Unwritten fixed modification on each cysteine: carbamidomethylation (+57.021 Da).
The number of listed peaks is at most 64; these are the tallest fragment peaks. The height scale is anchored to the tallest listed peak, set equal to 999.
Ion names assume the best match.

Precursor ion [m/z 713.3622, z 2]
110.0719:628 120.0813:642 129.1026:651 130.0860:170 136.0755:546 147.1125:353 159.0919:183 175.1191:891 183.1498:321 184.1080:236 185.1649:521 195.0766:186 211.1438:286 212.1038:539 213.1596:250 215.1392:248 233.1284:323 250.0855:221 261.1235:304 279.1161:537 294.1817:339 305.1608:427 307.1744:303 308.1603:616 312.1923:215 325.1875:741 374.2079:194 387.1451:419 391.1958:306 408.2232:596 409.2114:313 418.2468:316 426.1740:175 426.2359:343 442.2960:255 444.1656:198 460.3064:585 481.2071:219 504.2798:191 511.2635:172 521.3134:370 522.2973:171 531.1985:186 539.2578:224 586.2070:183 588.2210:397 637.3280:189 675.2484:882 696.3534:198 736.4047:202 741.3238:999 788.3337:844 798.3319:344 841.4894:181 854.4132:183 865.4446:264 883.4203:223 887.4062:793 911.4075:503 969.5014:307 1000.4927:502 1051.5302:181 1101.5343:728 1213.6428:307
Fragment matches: 250.09 -> y(2), 387.15 -> y(3), 444.17 -> y(4), 531.20 -> y(5), 588.22 -> y(6), 675.25 -> y(7), 788.33 -> y(8), 887.41 -> y(9), 1000.49 -> y(10), 1101.53 -> y(11), 212.10 -> b(2), 325.19 -> b(3), 426.24 -> b(4), 195.08 -> b(2)-NH3, 307.17 -> b(3)-H2O, 308.16 -> b(3)-NH3, 408.22 -> b(4)-H2O, 409.21 -> b(4)-NH3, 521.31 -> b(5)-H2O, 522.30 -> b(5)-NH3, 184.11 -> a(2), 183.15 -> int(PL-CO), 185.16 -> int(LV-CO), 211.14 -> int(PL), 213.16 -> int(LV), 215.14 -> int(LT), 294.18 -> int(PLT-H2O), 312.19 -> int(PLT), 110.07 -> imm(H)
Top hit: NPLTLVISGSGHCA, very strong
Elemental formula: C60H100N18O20S
Theoretical neutral mass: 1424.7082 Da
Error: +1.2 ppm
Share of listed intensity explained: 51%
Cleavages seen: 11 of 13
Protein's organism: Homo sapiens

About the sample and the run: Organism(s): Homo sapiens. Recorded for this sample: material: liver tissue; method: LC-MS/MS, Q Exactive HF. Precursor fragmentation: HCD.